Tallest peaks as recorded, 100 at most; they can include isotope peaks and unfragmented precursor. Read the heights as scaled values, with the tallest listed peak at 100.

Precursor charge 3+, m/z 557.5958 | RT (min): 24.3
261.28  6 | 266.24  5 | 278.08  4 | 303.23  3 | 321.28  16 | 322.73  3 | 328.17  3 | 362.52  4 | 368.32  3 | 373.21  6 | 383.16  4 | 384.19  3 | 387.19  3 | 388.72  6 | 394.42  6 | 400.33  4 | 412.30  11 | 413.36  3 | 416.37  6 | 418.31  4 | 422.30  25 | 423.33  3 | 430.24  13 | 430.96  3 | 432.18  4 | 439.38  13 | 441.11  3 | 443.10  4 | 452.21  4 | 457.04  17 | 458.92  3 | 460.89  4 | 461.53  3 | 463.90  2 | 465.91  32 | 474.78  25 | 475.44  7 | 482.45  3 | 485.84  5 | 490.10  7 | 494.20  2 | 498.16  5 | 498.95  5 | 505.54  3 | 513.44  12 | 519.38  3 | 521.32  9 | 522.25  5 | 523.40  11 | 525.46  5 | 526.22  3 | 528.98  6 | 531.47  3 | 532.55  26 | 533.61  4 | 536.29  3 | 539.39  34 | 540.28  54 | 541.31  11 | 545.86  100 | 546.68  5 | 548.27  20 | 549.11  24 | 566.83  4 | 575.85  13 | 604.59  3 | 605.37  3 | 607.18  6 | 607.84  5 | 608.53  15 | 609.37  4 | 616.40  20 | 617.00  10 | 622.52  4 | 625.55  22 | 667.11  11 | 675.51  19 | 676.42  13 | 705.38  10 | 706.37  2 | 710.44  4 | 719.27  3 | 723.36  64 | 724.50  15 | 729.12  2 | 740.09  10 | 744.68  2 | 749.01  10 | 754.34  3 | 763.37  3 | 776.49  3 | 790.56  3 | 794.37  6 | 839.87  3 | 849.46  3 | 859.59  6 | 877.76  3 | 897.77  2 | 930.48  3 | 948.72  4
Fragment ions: {"321.28": "y3", "418.31": "b4", "422.30": "y4", "423.33": "y4+i", "430.24": "b9-H2O^2", "439.38": "b9^2", "465.91": "b10-H2O^2", "474.78": "b10^2", "521.32": "y5", "532.55": "b11^2", "575.85": "b12^2", "608.53": "y6", "609.37": "y6+i", "616.40": "b13-H2O^2", "625.55": "b13^2", "667.11": "b14-H2O^2", "675.51": "b7", "705.38": "y7-H2O", "723.36": "y7", "724.50": "y7+i", "740.09": "y15-H2O^2", "749.01": "y15^2", "790.56": "b8"}
Shortlist:
  SSDKSVADSADSVTSSK [secure, 99%]
Modifications: none
Molecular formula: C65H111N19O32
Theoretical neutral mass: 1669.7643 Da
Precursor mass error: +0.8 ppm
Protein match: Multidrug resistance efflux pump (SAMN02745229_00977, A0A1M5WAN8)
Taxon: Butyrivibrio fibrisolvens
Neutral mass: 1669.766 Da
Stretches of unproven order: D3-K4, S5-A7, S15-K17

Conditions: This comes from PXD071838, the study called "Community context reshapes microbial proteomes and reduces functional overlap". The digestion used trypsin. Spectra were acquired by CID fragmentation. Expect fragment mass errors of up to 0.5 m/z.